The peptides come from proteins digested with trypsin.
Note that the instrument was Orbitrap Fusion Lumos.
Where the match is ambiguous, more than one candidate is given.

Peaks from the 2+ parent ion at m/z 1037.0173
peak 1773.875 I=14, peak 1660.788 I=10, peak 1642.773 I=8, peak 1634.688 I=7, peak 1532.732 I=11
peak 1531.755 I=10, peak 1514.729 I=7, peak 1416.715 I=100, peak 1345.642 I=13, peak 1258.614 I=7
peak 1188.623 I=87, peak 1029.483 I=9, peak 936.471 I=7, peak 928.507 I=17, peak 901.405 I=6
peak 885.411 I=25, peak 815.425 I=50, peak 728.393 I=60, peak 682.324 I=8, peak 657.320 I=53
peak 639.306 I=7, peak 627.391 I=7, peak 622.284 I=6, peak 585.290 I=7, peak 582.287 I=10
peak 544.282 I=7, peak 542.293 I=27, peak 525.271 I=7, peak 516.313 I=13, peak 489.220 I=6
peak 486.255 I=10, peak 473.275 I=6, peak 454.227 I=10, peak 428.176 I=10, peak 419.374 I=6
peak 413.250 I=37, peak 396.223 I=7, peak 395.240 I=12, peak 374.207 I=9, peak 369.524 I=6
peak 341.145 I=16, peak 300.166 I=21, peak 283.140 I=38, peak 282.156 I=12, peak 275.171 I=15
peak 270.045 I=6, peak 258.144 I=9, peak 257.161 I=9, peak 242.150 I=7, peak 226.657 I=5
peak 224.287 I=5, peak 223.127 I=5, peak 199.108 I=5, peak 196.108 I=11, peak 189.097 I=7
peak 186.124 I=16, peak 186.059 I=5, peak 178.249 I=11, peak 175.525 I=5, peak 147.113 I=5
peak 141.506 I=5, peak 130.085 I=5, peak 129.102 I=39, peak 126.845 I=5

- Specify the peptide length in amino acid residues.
  The peptide is 18 residues long.

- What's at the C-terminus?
  Lysine, i.e. K.

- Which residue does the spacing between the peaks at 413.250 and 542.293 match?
  Gap: 129.043 | Match: glutamate (E) | Residue mass: 129.043

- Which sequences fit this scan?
  NGKLEDPMPYLSPDQLQK
Probability: 0.99

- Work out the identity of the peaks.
  y(1) 147.11; y(2) 275.17; y(4) 516.31; y(6) 728.39; y(7) 815.43; y(8) 928.51; y(10) 1188.62; y(12) 1416.72; y(13) 1531.76; y(14) 1660.79; y(15) 1773.88; b(3) 300.17; b(4) 413.25; b(5) 542.29; b(6) 657.32; b(8) 885.41; b(11) 1258.61; b(12) 1345.64; y(1)-H2O 129.10; y(1)-NH3 130.09; y(2)-H2O 257.16; y(2)-NH3 258.14; y(13)-NH3 1514.73; y(14)-H2O 1642.77; b(3)-H2O 282.16; b(3)-NH3 283.14; b(4)-H2O 395.24; b(4)-NH3 396.22; b(5)-NH3 525.27; b(6)-H2O 639.31; internal GK 186.12; internal QL 242.15; internal PDQ 341.15; internal PYL 374.21; internal SPDQ 428.18; internal PDQL 454.23; internal KLED 486.26; internal PMPY 489.22; internal PDQLQ 582.29

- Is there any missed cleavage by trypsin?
  Total missed: 1 (after K3).

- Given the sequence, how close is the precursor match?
  The deviation from the calculated m/z of 1037.0197 is -2.3 ppm.

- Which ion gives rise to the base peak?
  Assignment for m/z 1416.715: y(12), i.e. the last 12 residues (PMPYLSPDQLQK), charge 1+.

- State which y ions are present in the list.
  y1, y2, y4, y6, y7, y8, y10, y12, y13, y14 and y15.